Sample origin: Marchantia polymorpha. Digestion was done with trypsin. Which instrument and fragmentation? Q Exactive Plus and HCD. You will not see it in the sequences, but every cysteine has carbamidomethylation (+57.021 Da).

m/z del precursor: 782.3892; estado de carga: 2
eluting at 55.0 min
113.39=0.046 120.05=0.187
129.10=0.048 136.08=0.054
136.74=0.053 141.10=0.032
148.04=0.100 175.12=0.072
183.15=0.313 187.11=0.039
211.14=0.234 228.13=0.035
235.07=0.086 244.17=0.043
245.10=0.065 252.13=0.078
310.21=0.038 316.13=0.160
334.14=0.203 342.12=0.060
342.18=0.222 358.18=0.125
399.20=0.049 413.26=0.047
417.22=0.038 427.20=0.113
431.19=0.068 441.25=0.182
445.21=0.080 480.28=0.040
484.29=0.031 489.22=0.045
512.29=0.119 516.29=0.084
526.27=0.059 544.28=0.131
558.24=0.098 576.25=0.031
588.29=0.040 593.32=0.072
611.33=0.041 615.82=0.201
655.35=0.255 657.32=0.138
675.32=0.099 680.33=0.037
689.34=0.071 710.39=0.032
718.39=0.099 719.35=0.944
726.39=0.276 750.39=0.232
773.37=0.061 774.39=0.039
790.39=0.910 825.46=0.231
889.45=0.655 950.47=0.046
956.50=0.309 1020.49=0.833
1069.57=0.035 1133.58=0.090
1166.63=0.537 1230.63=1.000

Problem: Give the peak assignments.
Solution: y1 +R at 175.12, y6 at 719.35, y7 +A at 790.39, y8 +V at 889.45, y9 +M at 1020.49, y10 +I at 1133.58, y11 +P at 1230.63, y11(2+) at 615.82, y12(2+) +M(+15.99) at 689.34, b2 +VS at 187.11, b3 +M(+15.99) at 334.14, b4 +P at 431.19, b5 +I at 544.28, b6 +M at 675.32, b7 +V at 774.39, y6-64 at 655.35, y7-64 at 726.39, y8-64 at 825.46, y9-64 at 956.50, y11-64 at 1166.63, y12-18(2+) at 680.33, b3-18 at 316.13, b5-64 at 480.28, b5-18 at 526.27, b7-64 at 710.39, a5 at 516.29, precursor-64(2+) at 750.39, int. PI-28 at 183.15, int. PI at 211.14, int. SM(+15.99) at 235.07, int. M(+15.99)P at 245.10, int. PIM at 342.18, int. M(+15.99)PI at 358.18, int. MVAP at 399.20, int. PIMV at 441.25, int. SM(+15.99)PI at 445.21, int. M(+15.99)PIM at 489.22, int. PIMVA at 512.29

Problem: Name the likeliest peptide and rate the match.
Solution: VSM(+15.99)PIMVAPTAM(+15.99)QR, probability 99%

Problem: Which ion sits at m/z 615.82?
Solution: m/z 615.82, ion y11(2+), the last 11 residues (PIMVAPTAMQR), charge 2+.

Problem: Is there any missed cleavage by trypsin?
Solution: None present.

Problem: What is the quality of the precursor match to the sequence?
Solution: The expected m/z is 782.3882, making the error +1.2 ppm.